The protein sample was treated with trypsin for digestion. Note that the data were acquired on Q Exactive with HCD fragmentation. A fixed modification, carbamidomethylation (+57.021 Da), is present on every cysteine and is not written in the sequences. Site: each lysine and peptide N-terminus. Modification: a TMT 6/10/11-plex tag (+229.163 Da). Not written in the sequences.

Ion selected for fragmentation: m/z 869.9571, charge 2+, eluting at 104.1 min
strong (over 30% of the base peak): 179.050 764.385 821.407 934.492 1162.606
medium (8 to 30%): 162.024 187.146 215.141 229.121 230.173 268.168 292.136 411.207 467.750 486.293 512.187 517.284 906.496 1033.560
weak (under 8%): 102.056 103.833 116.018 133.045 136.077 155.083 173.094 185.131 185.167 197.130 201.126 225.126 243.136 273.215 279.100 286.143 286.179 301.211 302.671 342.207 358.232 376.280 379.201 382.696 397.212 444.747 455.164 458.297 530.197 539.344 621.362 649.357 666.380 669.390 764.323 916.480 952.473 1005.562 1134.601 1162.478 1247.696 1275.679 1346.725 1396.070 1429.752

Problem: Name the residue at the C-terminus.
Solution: That is cysteine (C).

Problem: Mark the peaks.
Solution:
102.056 immonium E
133.045 immonium C(cam)
136.077 immonium Y
155.083 AT-18 internal
173.094 AT internal
179.050 y1
185.131 LA internal
187.146 TI-28 internal
197.130 TI-18 internal
201.126 VE-28 internal
215.141 TI internal
225.126 EL-18 internal
229.121 VE internal
230.173 intact tag
243.136 EL internal
268.168 LAT-18 internal
273.215 a1
279.100 YD internal
286.143 DGL internal
286.179 LAT internal
292.136 y2
301.211 b1
342.207 LVE internal
358.232 b2
458.297 a3
486.293 b3
621.362 a4
649.357 b4
764.385 b5
821.407 b6
906.496 a7
916.480 b7-18
934.492 b7
1005.562 a8
1033.560 b8
1162.606 b9
1346.725 b11

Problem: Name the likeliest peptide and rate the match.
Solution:
1) AGQYDGLVELATIC: very high

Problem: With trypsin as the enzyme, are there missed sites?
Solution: No missed cleavages.

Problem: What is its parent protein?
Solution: Sarcoplasmic/endoplasmic reticulum calcium ATPase 1 (Atp2a1, Q8R429, Mus musculus), residues 404 to 417.

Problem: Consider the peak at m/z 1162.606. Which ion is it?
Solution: m/z 1162.606 = b9; the first 9 residues (AGQYDGLVE), charge 1+.